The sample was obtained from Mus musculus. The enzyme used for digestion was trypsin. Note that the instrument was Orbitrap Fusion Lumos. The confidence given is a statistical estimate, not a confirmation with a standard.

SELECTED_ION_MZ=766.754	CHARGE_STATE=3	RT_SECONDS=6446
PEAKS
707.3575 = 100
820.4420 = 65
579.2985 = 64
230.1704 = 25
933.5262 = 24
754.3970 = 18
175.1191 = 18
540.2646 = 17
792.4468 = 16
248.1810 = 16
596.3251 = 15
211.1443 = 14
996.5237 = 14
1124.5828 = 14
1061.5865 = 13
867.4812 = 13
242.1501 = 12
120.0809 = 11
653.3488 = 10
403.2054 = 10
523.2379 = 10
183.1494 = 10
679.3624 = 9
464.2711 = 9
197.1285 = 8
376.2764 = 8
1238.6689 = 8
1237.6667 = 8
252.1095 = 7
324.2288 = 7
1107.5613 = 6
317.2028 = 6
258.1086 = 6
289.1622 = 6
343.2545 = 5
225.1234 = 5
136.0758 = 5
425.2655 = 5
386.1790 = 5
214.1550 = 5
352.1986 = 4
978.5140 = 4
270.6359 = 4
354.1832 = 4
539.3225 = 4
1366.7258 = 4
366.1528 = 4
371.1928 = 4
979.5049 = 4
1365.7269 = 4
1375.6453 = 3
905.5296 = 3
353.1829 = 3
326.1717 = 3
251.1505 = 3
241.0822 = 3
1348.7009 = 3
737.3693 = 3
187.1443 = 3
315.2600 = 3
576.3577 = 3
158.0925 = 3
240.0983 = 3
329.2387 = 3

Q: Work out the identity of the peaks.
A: 175.1191 -> y1 +R | 289.1622 -> y2 +N | 403.2054 -> y3 +N | 540.2646 -> y4 +H | 270.6359 -> y4++ | 653.3488 -> y5 +L | 754.3970 -> y6 +T | 867.4812 -> y7 +I | 996.5237 -> y8 +E | 1124.5828 -> y9 +Q | 1237.6667 -> y10 +L | 1365.7269 -> y11 +Q | 317.2028 -> b1 +[TMT6plex]-S | 464.2711 -> b2 +F | 579.2985 -> b3 +D | 707.3575 -> b4 +Q | 820.4420 -> b5 +L | 933.5262 -> b6 +L | 1061.5865 -> b7 +Q | 158.0925 -> y1-NH3 | 386.1790 -> y3-NH3 | 523.2379 -> y4-NH3 | 737.3693 -> y6-NH3 | 978.5140 -> y8-H2O | 979.5049 -> y8-NH3 | 1107.5613 -> y9-NH3 | 1348.7009 -> y11-NH3 | 679.3624 -> a4 | 792.4468 -> a5 | 905.5296 -> a6 | 214.1550 -> int(QL-CO) | 240.0983 -> int(QE-H2O) | 242.1501 -> int(QL) | 251.1505 -> int(LH) | 252.1095 -> int(HN) | 258.1086 -> int(QE) | 352.1986 -> int(TLH) | 353.1829 -> int(LQE-H2O) | 366.1528 -> int(HNN) | 371.1928 -> int(LQE) | 120.0809 -> immonium F | 230.1704 -> cleaved tag | 1238.6689 -> y10 13C | 1366.7258 -> y11 13C

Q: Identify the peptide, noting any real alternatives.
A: [TMT6plex]-SFDQLLQLQEITLHNNR
Estimated probability: 0.99